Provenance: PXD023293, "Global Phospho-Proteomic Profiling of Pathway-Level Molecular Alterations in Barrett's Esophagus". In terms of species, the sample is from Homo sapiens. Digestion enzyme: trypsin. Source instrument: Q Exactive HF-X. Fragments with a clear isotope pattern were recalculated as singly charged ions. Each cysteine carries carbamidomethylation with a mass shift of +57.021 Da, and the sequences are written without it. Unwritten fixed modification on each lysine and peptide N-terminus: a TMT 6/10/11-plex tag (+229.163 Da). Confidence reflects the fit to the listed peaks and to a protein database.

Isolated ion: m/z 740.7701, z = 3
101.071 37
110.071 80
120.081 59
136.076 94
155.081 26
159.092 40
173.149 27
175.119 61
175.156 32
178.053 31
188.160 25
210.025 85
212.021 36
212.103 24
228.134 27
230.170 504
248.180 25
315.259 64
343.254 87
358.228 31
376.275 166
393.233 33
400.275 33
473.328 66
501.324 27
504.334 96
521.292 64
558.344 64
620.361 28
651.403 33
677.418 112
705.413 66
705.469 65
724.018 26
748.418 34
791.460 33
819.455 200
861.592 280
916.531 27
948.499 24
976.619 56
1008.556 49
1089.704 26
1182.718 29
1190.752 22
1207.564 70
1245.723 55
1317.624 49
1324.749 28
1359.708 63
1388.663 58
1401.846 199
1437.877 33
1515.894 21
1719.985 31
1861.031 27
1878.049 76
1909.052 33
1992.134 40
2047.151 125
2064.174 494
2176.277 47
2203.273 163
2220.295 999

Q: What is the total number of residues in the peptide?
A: Length: 14 residues.

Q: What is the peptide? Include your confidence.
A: LGTGFNPNTLDKQK
Certainty: almost certain, 99%

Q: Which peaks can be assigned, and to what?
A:
immonium Q 101.07
immonium F 120.08
cleaved tag 230.17
a1 315.26
b1 343.25
y1 376.28
b2 400.28
a3 473.33
b3 501.32
y2 504.33
b4 558.34
a5 677.42
b5 705.41
a6 791.46
b6 819.46
y3 861.59
y4 976.62
y5 1089.70
y6 1190.75
b11 1359.71
y8 1401.85
y9 1515.89
y11 1719.99
y13-NH3 1861.03
y13 1878.05
precursor 2220.30

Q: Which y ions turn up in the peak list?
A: y1, y2, y3, y4, y5, y6, y8, y9, y11 and y13.